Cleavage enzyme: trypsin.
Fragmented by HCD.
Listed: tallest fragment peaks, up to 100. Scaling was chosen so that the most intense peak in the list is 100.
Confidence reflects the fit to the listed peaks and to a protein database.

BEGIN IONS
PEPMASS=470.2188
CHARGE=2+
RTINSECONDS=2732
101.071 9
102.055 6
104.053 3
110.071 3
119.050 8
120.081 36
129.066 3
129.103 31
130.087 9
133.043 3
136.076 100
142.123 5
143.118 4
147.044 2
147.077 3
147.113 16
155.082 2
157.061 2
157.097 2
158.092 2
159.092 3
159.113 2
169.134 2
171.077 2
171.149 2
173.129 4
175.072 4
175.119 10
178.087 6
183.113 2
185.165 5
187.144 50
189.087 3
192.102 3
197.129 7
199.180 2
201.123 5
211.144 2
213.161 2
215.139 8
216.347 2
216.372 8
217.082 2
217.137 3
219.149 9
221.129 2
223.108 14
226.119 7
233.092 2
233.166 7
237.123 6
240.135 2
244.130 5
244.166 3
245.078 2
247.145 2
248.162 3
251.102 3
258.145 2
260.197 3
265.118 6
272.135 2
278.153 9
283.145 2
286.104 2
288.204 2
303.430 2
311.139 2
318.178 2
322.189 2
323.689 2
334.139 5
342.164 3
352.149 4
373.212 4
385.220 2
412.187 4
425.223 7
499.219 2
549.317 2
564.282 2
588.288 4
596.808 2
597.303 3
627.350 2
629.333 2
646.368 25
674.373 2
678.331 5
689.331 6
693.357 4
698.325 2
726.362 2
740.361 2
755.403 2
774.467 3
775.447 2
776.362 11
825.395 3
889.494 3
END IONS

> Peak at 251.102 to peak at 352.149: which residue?
Spacing 101.047 -> threonine (T), residue mass 101.048.

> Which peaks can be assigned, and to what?
147.11	y1+ +K
278.15	y2+ +M
425.22	y3+ +F
588.29	y4+ +Y
689.33	y5+ +T
776.36	y6+ +S
251.10	b2+ +YS
352.15	b3+ +T
129.10	y1-H2O+
130.09	y1-NH3+
233.09	b2-H2O+
334.14	b3-H2O+
223.11	a2+
412.19	internal TYF
499.22	internal STYF
104.05	immonium M
120.08	immonium F
136.08	immonium Y

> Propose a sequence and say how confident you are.
YSTYFMK
Confidence in the match: firm, 99%

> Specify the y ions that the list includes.
y1, y2, y3, y4, y5 and y6.